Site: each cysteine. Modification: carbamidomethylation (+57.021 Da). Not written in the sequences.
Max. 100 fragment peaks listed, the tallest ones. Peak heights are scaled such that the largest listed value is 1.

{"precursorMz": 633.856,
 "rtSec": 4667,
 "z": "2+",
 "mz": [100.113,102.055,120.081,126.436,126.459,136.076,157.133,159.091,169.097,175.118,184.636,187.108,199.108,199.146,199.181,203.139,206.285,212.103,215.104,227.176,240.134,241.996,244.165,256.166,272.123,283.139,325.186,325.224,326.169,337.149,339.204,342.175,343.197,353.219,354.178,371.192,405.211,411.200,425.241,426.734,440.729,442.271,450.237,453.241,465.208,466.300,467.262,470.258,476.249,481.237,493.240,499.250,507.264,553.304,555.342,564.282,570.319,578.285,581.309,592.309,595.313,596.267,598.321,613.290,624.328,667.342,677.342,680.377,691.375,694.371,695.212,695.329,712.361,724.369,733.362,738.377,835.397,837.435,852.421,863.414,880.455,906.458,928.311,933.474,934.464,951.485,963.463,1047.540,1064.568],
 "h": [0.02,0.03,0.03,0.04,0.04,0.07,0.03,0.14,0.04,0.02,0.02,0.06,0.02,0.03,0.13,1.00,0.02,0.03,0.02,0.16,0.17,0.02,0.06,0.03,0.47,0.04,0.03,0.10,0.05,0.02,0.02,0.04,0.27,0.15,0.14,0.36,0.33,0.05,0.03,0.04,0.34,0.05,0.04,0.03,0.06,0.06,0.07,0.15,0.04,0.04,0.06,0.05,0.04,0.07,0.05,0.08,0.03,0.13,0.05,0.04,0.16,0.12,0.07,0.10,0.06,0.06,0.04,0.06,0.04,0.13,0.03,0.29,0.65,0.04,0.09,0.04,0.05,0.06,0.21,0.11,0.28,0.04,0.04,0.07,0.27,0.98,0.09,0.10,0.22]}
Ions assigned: 203.139 = y2 | 555.342 = y6 | 272.123 = b3 | 371.192 = b4 | 470.258 = b5 | 598.321 = b7 | 712.361 = b8 | 880.455 = b10 | 951.485 = b11 | 1064.568 = b12 | 695.329 = b8-NH3 | 863.414 = b10-NH3 | 933.474 = b11-H2O | 934.464 = b11-NH3 | 1047.540 = b12-NH3 | 343.197 = a4 | 570.319 = a7 | 169.097 = internal PA | 187.108 = internal DV-CO | 199.146 = internal VV | 199.181 = internal IL-CO | 212.103 = internal NP | 215.104 = internal DV | 227.176 = internal IL | 240.134 = internal PAA | 256.166 = internal VVG | 283.139 = internal ANP | 342.175 = internal VGAN | 353.219 = internal PAAI | 354.178 = internal ANPA | 466.300 = internal PAAIL
Peptide matches: {"VGDVVGANPAAILA": "99%"}
Modified residues: none; Chemical formula: C56H95N15O18; Calculated mass: 1265.6980 Da; Cleavages seen: 8 of 13; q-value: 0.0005; Source protein: Thioredoxin domain-containing protein (SMACR_04684, A0A8S8ZNI7); Organism: Sordaria macrospora; Observed mass: 1265.697 Da; Residues the ladder does not order: V1-D3, G6-A7, P9-A10, L13-A14

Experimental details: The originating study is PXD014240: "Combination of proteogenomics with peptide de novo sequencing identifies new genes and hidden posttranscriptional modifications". The specimen is from Sordaria macrospora. Cleavage enzyme: trypsin.